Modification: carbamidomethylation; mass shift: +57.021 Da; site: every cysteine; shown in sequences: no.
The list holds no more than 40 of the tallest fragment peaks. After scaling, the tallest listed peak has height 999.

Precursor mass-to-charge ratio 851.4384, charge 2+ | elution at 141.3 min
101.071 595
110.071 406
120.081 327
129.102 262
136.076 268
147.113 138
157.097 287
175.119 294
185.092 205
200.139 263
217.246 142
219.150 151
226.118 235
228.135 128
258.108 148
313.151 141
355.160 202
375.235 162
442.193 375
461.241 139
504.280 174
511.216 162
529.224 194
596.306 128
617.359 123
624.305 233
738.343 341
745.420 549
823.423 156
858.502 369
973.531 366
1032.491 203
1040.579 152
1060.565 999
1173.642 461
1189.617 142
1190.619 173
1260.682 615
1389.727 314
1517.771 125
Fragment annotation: {"175.12": "y1 +R", "375.24": "y3 +SL", "504.28": "y4 +E", "617.36": "y5 +I", "745.42": "y7 +GA", "858.50": "y8 +L", "973.53": "y9 +D", "1060.57": "y10 +S", "1173.64": "y11 +L", "1260.68": "y12 +S", "1389.73": "y13 +E", "1517.77": "y14 +Q", "185.09": "b2 +SP", "313.15": "b3 +Q", "442.19": "b4 +E", "529.22": "b5 +S", "511.22": "b5-H2O", "624.31": "b6-H2O", "157.10": "a2", "226.12": "int. PQ", "258.11": "int. QE", "355.16": "int. PQE", "101.07": "immonium Q"}
Peptide: SPQESLSDLGAIESLR (very strong)
Modified residues: none
Theoretical neutral mass: 1700.8581 Da
Precursor mass error: +2.4 ppm
Intensity explained: 68%
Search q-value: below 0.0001
Observed mass: 1700.862 Da

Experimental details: Organism: Homo sapiens. Conditions of this sample: material: brain tissue; clinical group: idiopathic Parkinson's disease. Peptides were produced with trypsin as the protease. Instrument: Q Exactive HF; fragmentation: HCD.